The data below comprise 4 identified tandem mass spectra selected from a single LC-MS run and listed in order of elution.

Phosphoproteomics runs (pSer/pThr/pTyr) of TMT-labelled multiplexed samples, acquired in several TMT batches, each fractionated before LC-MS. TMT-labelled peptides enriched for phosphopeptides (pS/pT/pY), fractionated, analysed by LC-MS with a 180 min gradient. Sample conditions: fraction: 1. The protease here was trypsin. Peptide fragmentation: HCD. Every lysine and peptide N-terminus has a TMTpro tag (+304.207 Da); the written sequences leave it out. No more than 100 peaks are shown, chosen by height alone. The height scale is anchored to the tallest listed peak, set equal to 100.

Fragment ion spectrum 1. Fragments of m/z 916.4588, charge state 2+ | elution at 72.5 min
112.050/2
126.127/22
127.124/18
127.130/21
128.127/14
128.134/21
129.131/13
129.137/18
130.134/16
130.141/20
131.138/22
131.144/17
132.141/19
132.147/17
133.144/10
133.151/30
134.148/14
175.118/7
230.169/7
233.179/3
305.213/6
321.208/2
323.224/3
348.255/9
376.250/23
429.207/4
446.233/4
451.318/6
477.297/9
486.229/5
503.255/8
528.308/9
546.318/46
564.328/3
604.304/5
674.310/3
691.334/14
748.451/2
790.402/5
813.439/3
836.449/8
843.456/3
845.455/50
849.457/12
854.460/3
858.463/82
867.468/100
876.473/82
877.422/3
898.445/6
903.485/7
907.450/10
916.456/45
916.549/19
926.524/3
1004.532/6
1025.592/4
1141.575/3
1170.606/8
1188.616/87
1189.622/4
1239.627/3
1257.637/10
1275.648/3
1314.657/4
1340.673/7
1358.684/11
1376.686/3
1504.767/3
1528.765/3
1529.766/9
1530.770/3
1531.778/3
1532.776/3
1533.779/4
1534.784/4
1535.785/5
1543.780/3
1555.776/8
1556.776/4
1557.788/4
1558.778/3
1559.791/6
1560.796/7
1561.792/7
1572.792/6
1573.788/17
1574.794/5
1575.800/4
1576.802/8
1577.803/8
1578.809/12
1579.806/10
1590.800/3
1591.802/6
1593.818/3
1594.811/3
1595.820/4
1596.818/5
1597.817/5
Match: ATS[Phospho]PSTLVSTGPSSR (confidence 99%)
Precursor neutral mass: 1830.903 Da
Matched peaks: y1 175.118; y4 446.233; y5 503.255; y6 604.304; y7 691.334; y8 790.402; y9 903.485; y10 1004.532; y12 1188.616; b1 376.250; b2 477.297; b8 1141.575; y4-NH3 429.207; y5-NH3 486.229; y7-NH3 674.310; y12-H2O 1170.606; y13-H3PO4 1257.637; y14-H3PO4 1358.684; b3-H3PO4 546.318; a1 348.255; p-H3PO4++ 867.468; p-H2O++ 907.450; p++ 916.456; tag ion 305.213; reporter ion 126.127; reporter ion 127.124; reporter ion 127.130; reporter ion 128.127; reporter ion 128.134; reporter ion 129.131; reporter ion 129.137; reporter ion 130.134; reporter ion 130.141; reporter ion 131.138; reporter ion 131.144; reporter ion 132.141; reporter ion 132.147; reporter ion 133.144; reporter ion 133.151; reporter ion 134.148; y12 iso1 1189.622

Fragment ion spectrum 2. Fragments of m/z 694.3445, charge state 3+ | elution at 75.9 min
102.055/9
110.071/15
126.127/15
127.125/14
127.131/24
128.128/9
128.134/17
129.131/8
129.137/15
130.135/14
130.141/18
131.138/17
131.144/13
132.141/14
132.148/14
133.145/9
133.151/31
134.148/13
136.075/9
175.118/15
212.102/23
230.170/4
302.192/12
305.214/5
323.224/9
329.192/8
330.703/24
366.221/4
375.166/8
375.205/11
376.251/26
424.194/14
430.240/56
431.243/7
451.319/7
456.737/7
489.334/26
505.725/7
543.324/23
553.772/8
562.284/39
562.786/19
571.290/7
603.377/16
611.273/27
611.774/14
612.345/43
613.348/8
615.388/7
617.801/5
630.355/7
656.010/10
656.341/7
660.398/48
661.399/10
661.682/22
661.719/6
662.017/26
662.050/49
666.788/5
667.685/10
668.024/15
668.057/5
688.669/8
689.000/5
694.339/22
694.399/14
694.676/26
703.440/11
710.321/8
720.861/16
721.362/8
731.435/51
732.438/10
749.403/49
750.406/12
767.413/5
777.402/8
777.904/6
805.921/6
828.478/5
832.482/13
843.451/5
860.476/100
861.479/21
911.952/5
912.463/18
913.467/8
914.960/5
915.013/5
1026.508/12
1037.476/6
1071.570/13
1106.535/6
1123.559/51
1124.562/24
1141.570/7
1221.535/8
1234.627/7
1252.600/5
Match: ALNGAEPNYHS[Phospho]LPSAR (confidence 99%)
Precursor neutral mass: 2080.012 Da
Matched peaks: y1 175.118; y4 430.240; y5 543.324; y6 710.321; y7++ 424.194; y8++ 505.725; y10 1221.535; y10++ 611.273; b1 376.251; b2 489.334; b3 603.377; b4 660.398; b5 731.435; b6 860.476; b8 1071.570; b9 1234.627; y6-H3PO4 612.345; y7-H3PO4 749.403; y7-H3PO4++ 375.205; y8-H3PO4 912.463; y8-H3PO4++ 456.737; y9-H3PO4 1026.508; y10-H3PO4 1123.559; y10-H3PO4++ 562.284; y11-H3PO4 1252.600; y11-H2O++ 666.788; b6-NH3 843.451; b11-H3PO4++ 720.861; b12-H3PO4++ 777.402; a5 703.440; a6 832.482; p-H3PO4+++ 661.682; p-NH3+++ 688.669; p+++ 694.339; PN internal 212.102; PNY internal 375.166; immonium E 102.055; immonium H 110.071; immonium Y 136.075; tag ion 305.214; reporter ion 126.127; reporter ion 127.125; reporter ion 127.131; reporter ion 128.128; reporter ion 128.134; reporter ion 129.131; reporter ion 129.137; reporter ion 130.135; reporter ion 130.141; reporter ion 131.138; reporter ion 131.144; reporter ion 132.141; reporter ion 132.148; reporter ion 133.145; reporter ion 133.151; reporter ion 134.148; y4 iso1 431.243; y10-H3PO4++ iso1 562.786; y10++ iso1 611.774; y6-H3PO4 iso1 613.348; b4 iso1 661.399; p-H3PO4+++ iso1 662.017; p-NH3+++ iso1 689.000; p+++ iso1 694.676; b11-H3PO4++ iso1 721.362; b5 iso1 732.438; y7-H3PO4 iso1 750.406; b12-H3PO4++ iso1 777.904; b6 iso1 861.479; y8-H3PO4 iso1 913.467; y10-H3PO4 iso1 1124.562

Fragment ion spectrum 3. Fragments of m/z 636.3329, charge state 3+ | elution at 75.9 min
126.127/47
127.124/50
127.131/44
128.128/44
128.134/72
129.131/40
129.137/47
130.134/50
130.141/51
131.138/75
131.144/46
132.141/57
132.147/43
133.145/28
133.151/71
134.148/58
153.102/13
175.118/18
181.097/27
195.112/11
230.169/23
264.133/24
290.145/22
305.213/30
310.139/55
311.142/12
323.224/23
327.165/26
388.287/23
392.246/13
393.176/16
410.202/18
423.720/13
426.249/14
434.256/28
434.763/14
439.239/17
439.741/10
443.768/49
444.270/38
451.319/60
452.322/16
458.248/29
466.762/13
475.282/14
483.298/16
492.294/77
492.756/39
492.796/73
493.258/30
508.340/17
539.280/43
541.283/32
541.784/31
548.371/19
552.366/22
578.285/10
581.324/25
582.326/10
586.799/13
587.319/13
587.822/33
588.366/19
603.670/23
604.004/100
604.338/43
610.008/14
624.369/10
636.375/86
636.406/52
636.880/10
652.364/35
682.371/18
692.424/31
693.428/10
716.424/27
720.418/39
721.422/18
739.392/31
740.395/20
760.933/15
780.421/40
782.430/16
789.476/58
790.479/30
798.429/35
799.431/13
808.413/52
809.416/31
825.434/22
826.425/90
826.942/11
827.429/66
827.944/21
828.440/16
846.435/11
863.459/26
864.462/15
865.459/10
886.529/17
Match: EFTGSPPPS[Phospho]ATK (confidence 99%)
Precursor neutral mass: 1905.977 Da
Matched peaks: y1 451.319; y2 552.366; y6++ 492.756; y7++ 541.283; b1 434.256; b2 581.324; b3 682.371; b4 739.392; b5 826.425; y4-H3PO4 692.424; y5-H3PO4 789.476; y6-H3PO4 886.529; y6-H3PO4++ 443.768; y7-H3PO4++ 492.294; b5-H2O 808.413; a5 798.429; p-H3PO4+++ 603.670; FTGS internal 393.176; tag ion 305.213; reporter ion 126.127; reporter ion 127.124; reporter ion 127.131; reporter ion 128.128; reporter ion 128.134; reporter ion 129.131; reporter ion 129.137; reporter ion 130.134; reporter ion 130.141; reporter ion 131.138; reporter ion 131.144; reporter ion 132.141; reporter ion 132.147; reporter ion 133.145; reporter ion 133.151; reporter ion 134.148; y6-H3PO4++ iso1 444.270; y1 iso1 452.322; y7-H3PO4++ iso1 492.796; y6++ iso1 493.258; y7++ iso1 541.784; b2 iso1 582.326; y4-H3PO4 iso1 693.428; b4 iso1 740.395; y5-H3PO4 iso1 790.479; a5 iso1 799.431; b5-H2O iso1 809.416; b5 iso1 827.429; b5 iso2 828.440

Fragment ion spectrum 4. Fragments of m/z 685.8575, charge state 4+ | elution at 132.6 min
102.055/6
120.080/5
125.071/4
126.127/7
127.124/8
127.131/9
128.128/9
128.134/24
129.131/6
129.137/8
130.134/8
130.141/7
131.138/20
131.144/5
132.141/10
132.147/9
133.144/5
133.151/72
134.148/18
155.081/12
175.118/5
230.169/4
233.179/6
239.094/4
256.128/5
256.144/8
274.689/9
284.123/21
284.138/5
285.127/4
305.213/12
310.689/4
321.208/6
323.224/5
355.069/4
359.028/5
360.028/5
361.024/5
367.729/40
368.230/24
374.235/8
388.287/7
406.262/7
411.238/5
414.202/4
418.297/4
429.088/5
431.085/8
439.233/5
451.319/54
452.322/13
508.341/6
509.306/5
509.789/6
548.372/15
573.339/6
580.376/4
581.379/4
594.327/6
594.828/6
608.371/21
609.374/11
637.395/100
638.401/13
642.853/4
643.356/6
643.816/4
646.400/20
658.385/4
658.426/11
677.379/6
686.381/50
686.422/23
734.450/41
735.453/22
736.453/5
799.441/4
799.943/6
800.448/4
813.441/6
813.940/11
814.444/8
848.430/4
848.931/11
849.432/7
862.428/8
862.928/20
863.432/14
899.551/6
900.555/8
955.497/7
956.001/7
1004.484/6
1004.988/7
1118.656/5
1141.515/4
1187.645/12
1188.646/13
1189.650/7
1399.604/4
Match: FGVPAEGRS[Phospho]PPPFPGEPWK (confidence 95%)
Precursor neutral mass: 2739.401 Da
Matched peaks: y1 451.319; y2 637.395; y3 734.450; y3++ 367.729; b2 509.306; b3 608.371; b13++ 862.428; y2-NH3++ 310.689; b9-H3PO4 1187.645; b9-H3PO4++ 594.327; b10-H3PO4++ 642.853; b13-H3PO4++ 813.441; a3 580.376; PG internal 155.081; PW-CO internal 256.144; PGE internal 284.123; PW internal 284.138; PPPF internal 439.233; immonium E 102.055; immonium F 120.080; tag ion 305.213; reporter ion 126.127; reporter ion 127.124; reporter ion 127.131; reporter ion 128.128; reporter ion 128.134; reporter ion 129.131; reporter ion 129.137; reporter ion 130.134; reporter ion 130.141; reporter ion 131.138; reporter ion 131.144; reporter ion 132.141; reporter ion 132.147; reporter ion 133.144; reporter ion 133.151; reporter ion 134.148; PGE internal iso1 285.127; y3++ iso1 368.230; y1 iso1 452.322; b9-H3PO4++ iso1 594.828; b3 iso1 609.374; y2 iso1 638.401; y3 iso1 735.453; y3 iso2 736.453; b13-H3PO4++ iso1 813.940; b13-H3PO4++ iso2 814.444; b9-H3PO4 iso1 1188.646; b9-H3PO4 iso2 1189.650